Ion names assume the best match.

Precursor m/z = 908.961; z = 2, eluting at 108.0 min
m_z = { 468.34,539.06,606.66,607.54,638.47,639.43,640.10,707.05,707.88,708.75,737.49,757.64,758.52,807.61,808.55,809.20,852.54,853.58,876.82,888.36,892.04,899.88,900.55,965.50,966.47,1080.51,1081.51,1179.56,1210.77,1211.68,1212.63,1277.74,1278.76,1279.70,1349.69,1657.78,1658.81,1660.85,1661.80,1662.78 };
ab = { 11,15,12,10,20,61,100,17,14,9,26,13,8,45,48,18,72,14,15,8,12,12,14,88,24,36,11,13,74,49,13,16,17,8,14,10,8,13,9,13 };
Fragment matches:
ion	m/z
b1	468.34
b3	638.47
b4	737.49
b5	852.54
b5 isotope	853.58
prec-H2O++	899.88
y8	965.50
y8 isotope	966.47
y9	1080.51
y9 isotope	1081.51
y10	1179.56
y12	1349.69
Candidate: [TMTpro]-YGIVN[Deamidated]GNTNQEFR
P(correct): 75%
Could also be: none found
Observed mass: 1815.907 Da

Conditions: Sample species: Homo sapiens. The sample: strain: HEK293A; material: cells; extract: streptavidin pulldown of biotinylated proteins; multiplexed conditions: Galphaq(Q209L)-TurboID, Galphaq(wild type)-TurboID, TurboID-CaaX control. Protease used: trypsin. The spectra come from Orbitrap Fusion, and fragmentation was by CID. Fragment tolerance: 0.5 m/z.